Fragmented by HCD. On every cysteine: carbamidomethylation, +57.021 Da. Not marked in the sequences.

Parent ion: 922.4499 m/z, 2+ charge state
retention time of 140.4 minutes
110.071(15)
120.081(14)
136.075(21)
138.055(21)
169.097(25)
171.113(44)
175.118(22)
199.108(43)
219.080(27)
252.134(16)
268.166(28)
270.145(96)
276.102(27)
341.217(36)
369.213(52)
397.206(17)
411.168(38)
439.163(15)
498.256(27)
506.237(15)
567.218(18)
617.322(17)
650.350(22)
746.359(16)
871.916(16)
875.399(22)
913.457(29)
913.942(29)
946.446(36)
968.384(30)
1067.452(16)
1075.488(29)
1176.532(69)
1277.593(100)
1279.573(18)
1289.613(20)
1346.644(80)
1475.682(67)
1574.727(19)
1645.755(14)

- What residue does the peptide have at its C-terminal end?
  Alanine, i.e. A.

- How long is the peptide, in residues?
  It has 17 residues.

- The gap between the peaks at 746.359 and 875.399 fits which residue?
  The spacing of 129.040 matches glutamate (E), whose residue mass is 129.043.

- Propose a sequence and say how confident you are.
  1) TPAVEGLTEAEEEELRA (confidence 99%)

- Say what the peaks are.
  270.145 = b3, 1346.644 = y12, 1176.532 = y10, 1475.682 = y13, 369.213 = b4, 171.113 = a2, 199.108 = b2, 946.446 = y8, 341.217 = a4, 1075.488 = y9, 913.942 = precursor-NH3²⁺, 913.457 = precursor-H2O²⁺, 268.166 = int. PAV, 498.256 = b5, 169.097 = int. PA, 875.399 = y7, 650.350 = b7-H2O, 1289.613 = y11, 1574.727 = y14, 617.322 = y5, 397.206 = int. PAVE, 746.359 = y6, 252.134 = b3-H2O, 871.916 = y16²⁺
Probably mixed in: AM[Oxidation]GYQPLVTMDDAMER (2+), giving 175.118 = y1, 219.080 = b2, 276.102 = b3, 439.163 = b4, 506.237 = y4, 567.218 = b5, 968.384 = y8, 1067.452 = y9